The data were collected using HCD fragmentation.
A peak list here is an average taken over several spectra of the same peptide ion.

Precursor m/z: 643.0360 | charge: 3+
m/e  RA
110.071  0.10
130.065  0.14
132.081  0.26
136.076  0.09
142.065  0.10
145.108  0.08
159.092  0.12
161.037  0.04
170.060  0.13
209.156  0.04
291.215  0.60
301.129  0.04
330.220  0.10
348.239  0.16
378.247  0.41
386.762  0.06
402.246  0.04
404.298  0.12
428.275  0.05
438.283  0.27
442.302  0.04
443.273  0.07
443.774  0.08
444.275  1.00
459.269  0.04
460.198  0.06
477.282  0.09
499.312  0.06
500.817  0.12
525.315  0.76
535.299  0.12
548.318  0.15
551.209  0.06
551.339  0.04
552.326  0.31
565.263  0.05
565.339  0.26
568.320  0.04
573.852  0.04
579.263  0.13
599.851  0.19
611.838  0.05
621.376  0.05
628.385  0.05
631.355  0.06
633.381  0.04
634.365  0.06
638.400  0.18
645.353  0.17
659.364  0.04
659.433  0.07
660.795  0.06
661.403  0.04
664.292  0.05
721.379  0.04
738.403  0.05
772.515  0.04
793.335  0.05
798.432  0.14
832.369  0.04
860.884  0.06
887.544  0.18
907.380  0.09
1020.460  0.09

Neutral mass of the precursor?
Applying (m/z − 1.00728) × 3 yields 1926.086 Da.

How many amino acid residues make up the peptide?
Number of residues: 12.

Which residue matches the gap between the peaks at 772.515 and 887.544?
Spacing 115.029 -> aspartate (D), residue mass 115.027.

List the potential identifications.
[iTRAQ4plex]-K[iTRAQ4plex]LELDLEC[Carbamidomethyl]IFSK[iTRAQ4plex]
Confidence: 99%

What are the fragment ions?
b5²⁺: 444.275
y3: 525.315
y1: 291.215
y2: 378.247
b7²⁺: 565.339
y4: 638.400
b5: 887.544
b8²⁺: 645.353
y5: 798.432
b6²⁺: 500.817
b3²⁺: 330.220
intact tag: 145.108
b3: 659.433
b4²⁺: 386.762
y4-NH3: 621.376
b1²⁺: 209.156
b4: 772.515